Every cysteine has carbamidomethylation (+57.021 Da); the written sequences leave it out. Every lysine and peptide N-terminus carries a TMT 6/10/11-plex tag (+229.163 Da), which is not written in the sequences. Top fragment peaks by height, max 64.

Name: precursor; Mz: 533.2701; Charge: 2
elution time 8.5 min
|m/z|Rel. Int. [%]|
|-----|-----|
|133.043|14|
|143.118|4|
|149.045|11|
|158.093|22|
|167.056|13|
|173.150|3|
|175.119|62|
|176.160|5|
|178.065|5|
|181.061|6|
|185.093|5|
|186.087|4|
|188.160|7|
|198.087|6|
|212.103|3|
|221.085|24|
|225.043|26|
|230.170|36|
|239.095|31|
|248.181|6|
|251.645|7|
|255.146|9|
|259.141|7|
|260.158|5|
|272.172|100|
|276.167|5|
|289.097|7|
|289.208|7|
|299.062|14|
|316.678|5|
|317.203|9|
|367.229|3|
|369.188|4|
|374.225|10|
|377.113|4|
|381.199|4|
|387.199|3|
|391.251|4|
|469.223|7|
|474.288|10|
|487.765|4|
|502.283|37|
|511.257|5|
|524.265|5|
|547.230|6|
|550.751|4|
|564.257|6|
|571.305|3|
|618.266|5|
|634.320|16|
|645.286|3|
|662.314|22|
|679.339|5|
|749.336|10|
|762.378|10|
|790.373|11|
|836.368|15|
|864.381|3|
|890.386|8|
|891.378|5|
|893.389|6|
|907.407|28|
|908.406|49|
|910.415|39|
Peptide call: SGQCQTR
Confidence: near certain, 99%
Chemical formula: C38[13C]4H73N14[15N]O15S; Explained intensity: 38%; Bond coverage: 6 of 6; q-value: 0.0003; Protein's organism: Mus musculus; Observed mass: 1064.526 Da
Interpreted peaks: y1 175.119; b3 502.283; whole tag 230.170; y1-NH3 158.093; b4 662.314; a4 634.320; Imm-C(cam) 133.043; b5 790.373; a3 474.288; y6 749.336; b2 374.225; a5 762.378; b1 317.203; a1 289.208; y2-NH3 259.141; y4 564.257; y4-NH3 547.230; y2 276.167; precursor-H2O++ 524.265; y3-NH3 387.199; b4-NH3 645.286

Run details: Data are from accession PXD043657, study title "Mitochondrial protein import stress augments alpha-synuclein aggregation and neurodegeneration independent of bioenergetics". Sample origin: Mus musculus. Recorded for this sample: material: spinal cord, Triton X-100 insoluble fraction; extract: 0.5% Triton X-100 insoluble fraction. The digesting enzyme was trypsin. Measured on Orbitrap Fusion Lumos.